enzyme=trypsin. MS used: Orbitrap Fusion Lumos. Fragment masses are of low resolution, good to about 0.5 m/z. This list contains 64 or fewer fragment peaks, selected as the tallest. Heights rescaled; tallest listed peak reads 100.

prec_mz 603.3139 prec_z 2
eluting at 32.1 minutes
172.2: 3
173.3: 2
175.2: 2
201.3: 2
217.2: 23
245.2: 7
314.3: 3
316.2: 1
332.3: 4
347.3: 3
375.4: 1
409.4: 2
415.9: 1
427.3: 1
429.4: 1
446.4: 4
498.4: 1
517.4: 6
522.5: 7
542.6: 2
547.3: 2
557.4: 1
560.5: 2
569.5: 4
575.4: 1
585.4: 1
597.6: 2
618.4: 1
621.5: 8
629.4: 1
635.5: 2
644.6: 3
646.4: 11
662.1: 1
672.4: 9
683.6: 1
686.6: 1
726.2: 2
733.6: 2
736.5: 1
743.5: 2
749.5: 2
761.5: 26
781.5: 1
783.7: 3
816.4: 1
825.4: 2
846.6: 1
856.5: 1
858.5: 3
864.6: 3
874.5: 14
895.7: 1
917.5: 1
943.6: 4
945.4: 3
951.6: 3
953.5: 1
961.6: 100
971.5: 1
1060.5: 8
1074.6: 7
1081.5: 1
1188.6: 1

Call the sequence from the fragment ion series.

Neutral mass 1204.613 Da (precursor m/z 603.3139, 2+).

The y series goes from the C-terminus, and its starting value is water plus a proton (19.018):
y1 175.2: +156.2 = R
y3 347.3: +172.1 = a gap consistent with A + T, or D + G
y4 446.4: +99.1 = V
y5 517.4: +71.0 = A
y6 646.4: +129.0 = E
y7 761.5: +115.1 = D
y8 874.5: +113.0 = L/I
y9 961.6: +87.1 = S
y10 1074.6: +113.0 = L/I
Step from the last y ion to MH+: 131.0 = M

The b ions, taken from the N-terminus, build up from a proton (1.007):
b2 245.2: +244.2 = a gap consistent with D + E, or F + P, or L/I + M, or M(+15.99) + P
b3 332.3: +87.1 = S

That gives MLSLDEAV<gap 172.1>R; these steps do not settle the rest. Read L as L or I.

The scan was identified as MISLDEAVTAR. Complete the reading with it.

172.1 = TA (calculated 172.085)
Whole peptide: calculated 1204.612 Da, measured 1204.613.

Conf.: firm
Ion assignments: 961.6 (y9), 761.5 (y7), 217.2 (a2), 874.5 (y8), 646.4 (y6), 672.4 (b6-NH3), 1074.6 (y10), 245.2 (b2), 517.4 (y5), 332.3 (b3), 446.4 (y4), 314.3 (b3-H2O), 347.3 (y3), 175.2 (y1)